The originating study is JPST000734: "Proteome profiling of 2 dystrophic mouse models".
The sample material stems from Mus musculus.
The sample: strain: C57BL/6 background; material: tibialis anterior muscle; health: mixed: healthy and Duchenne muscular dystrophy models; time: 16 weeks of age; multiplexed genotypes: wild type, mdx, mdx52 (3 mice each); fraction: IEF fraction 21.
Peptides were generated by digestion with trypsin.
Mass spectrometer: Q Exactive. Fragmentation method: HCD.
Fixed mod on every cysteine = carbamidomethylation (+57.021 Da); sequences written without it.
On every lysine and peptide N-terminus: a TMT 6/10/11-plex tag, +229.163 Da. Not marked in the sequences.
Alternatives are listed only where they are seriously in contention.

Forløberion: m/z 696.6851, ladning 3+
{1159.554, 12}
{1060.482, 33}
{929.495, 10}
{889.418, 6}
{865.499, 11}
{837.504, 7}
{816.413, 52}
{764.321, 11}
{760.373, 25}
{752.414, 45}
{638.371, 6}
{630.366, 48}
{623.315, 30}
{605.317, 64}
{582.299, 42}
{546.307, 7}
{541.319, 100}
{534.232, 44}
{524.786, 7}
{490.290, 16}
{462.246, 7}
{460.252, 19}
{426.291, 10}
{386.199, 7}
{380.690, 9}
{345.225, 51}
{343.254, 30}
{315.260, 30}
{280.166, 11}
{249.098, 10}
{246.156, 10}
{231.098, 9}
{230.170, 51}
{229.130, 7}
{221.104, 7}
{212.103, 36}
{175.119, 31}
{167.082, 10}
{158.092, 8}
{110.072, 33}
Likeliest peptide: IM[Oxidation]DPNIVGNEHYDVAR (99%)
Mods: oxidation on M2
Molecular formula: C87[13C]4H143N24[15N]O29S
Calculated mass: 2087.0309 Da
Matched intensity: 77%
Bonds covered: 13 of 15
Protein: ATP synthase F(1) complex catalytic subunit beta, mitochondrial (Atp5f1b, P56480)
Peak identities:
{1159.554, 12} <y10>
{1060.482, 33} <y9>
{929.495, 10} <b6>
{889.418, 6} <y7>
{865.499, 11} <b6-CH4SO>
{837.504, 7} <unknown>
{816.413, 52} <b5>
{764.321, 11} <unknown>
{760.373, 25} <y6>
{752.414, 45} <b5-CH4SO>
{638.371, 6} <b4-CH4SO>
{630.366, 48} <unknown>
{623.315, 30} <y5>
{605.317, 64} <b3>
{582.299, 42} <unknown>
{546.307, 7} <unknown>
{541.319, 100} <b3-CH4SO>
{534.232, 44} <unknown>
{524.786, 7} <unknown>
{490.290, 16} <b2>
{462.246, 7} <unknown>
{460.252, 19} <y4>
{426.291, 10} <b2-CH4SO>
{386.199, 7} <unknown>
{380.690, 9} <y6++>
{345.225, 51} <y3>
{343.254, 30} <b1>
{315.260, 30} <a1>
{280.166, 11} <unknown>
{249.098, 10} <unknown>
{246.156, 10} <y2>
{231.098, 9} <unknown>
{230.170, 51} <tag ion>
{229.130, 7} <y2-NH3>
{221.104, 7} <unknown>
{212.103, 36} <int. PN>
{175.119, 31} <y1>
{167.082, 10} <unknown>
{158.092, 8} <y1-NH3>
{110.072, 33} <imm(H)>